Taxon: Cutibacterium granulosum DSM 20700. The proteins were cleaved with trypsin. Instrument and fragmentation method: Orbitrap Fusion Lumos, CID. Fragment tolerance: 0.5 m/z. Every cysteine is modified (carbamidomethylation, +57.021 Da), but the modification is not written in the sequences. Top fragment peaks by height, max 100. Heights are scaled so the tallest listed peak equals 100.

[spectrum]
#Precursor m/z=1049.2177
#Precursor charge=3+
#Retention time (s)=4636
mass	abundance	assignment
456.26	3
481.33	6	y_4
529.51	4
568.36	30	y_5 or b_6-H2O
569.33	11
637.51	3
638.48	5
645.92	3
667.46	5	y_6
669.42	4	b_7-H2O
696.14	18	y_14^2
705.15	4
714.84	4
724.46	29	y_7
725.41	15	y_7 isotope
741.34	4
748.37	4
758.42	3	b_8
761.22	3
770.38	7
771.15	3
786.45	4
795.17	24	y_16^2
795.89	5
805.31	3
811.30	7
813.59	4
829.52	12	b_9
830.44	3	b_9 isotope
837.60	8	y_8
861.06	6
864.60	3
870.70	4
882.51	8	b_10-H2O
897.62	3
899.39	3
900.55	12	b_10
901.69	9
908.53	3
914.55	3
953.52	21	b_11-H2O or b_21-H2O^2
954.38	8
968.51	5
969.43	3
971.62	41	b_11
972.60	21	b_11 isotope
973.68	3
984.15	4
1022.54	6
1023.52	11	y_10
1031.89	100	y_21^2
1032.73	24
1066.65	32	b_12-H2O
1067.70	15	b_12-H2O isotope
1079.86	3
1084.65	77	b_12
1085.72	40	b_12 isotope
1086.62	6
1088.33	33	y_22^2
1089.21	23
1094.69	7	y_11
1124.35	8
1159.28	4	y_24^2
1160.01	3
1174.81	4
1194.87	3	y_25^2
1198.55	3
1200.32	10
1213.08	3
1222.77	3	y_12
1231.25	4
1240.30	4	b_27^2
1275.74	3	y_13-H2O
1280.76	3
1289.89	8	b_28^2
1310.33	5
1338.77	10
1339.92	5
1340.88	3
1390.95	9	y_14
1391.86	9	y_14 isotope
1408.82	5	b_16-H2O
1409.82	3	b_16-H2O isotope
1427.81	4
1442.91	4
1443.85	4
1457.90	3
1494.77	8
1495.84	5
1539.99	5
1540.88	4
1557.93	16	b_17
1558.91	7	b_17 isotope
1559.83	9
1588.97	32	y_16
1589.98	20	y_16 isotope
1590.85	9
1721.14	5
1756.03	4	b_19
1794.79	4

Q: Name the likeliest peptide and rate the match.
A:
1. TAVAWGTAAAALPGSTMPTPAQADAIGVSLVHL - 99%

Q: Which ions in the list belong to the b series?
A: b8, b9, b10, b11, b12, b17, b19, b27 and b28.

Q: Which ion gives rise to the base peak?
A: The m/z 1031.89 peak is y_21^2, meaning the last 21 residues (PGSTMPTPAQADAIGVSLVHL), charge 2+.